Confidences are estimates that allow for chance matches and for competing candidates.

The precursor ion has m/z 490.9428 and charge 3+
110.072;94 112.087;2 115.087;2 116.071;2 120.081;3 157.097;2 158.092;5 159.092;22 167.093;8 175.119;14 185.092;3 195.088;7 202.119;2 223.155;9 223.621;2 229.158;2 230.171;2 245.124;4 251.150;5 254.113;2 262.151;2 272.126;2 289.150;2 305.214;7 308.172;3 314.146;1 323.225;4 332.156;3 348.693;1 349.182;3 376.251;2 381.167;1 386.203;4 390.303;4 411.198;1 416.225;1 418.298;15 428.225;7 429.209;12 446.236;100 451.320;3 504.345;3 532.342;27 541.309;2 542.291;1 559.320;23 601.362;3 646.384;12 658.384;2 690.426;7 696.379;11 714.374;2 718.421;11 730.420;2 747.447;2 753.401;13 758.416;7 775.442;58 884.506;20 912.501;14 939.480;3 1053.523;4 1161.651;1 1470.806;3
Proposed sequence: (tmtpro)-LNWGHIPSSR
Confidence in the match: 0.99
Formula: C60[13C]7H104N18[15N]2O17
Backbone bonds with an ion: 9 of 9
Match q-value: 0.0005
Species: Python bivittatus
Order not fixed by the main ion series: none
Ions assigned:
110.072;94(immonium H) 112.087;2(immonium R-NH3) 115.087;2(?) 116.071;2(?) 120.081;3(?) 157.097;2(internal-PS-CO) 158.092;5(y1-NH3) 159.092;22(immonium W) 167.093;8(internal-GH-CO) 175.119;14(y1) 185.092;3(internal-PS) 195.088;7(internal-GH) 202.119;2(?) 223.155;9(internal-HI-CO) 223.621;2(y4^2+) 229.158;2(?) 230.171;2(?) 245.124;4(y2-NH3) 251.150;5(internal-HI) 254.113;2(internal-PSS-H2O) 262.151;2(y2) 272.126;2(internal-PSS) 289.150;2(?) 305.214;7(whole tag) 308.172;3(internal-GHI) 314.146;1(?) 323.225;4(?) 332.156;3(y3-NH3) 348.693;1(y6^2+) 349.182;3(y3) 376.251;2(?) 381.167;1(internal-WGH) 386.203;4(?) 390.303;4(a1) 411.198;1(?) 416.225;1(?) 418.298;15(b1) 428.225;7(y4-H2O) 429.209;12(y4-NH3) 446.236;100(y4) 451.320;3(?) 504.345;3(a2) 532.342;27(b2) 541.309;2(y5-H2O) 542.291;1(y5-NH3) 559.320;23(y5) 601.362;3(?) 646.384;12(?) 658.384;2(?) 690.426;7(a3) 696.379;11(y6) 714.374;2(?) 718.421;11(b3) 730.420;2(?) 747.447;2(a4) 753.401;13(y7) 758.416;7(b4-NH3) 775.442;58(b4) 884.506;20(a5) 912.501;14(b5) 939.480;3(y8) 1053.523;4(y9) 1161.651;1(?) 1470.806;3(p)

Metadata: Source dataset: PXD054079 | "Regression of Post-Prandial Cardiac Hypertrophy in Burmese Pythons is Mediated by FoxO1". The sample was sourced from Python bivittatus. Experimental condition: material: heart ventricle tissue; mixed: pooled feeding timepoints (TMT multiplex). Proteolytic enzyme: trypsin. Data acquired on Q Exactive HF-X. The peak lists were processed by MaxQuant, which moves fragments of known charge to their 1+ m/z.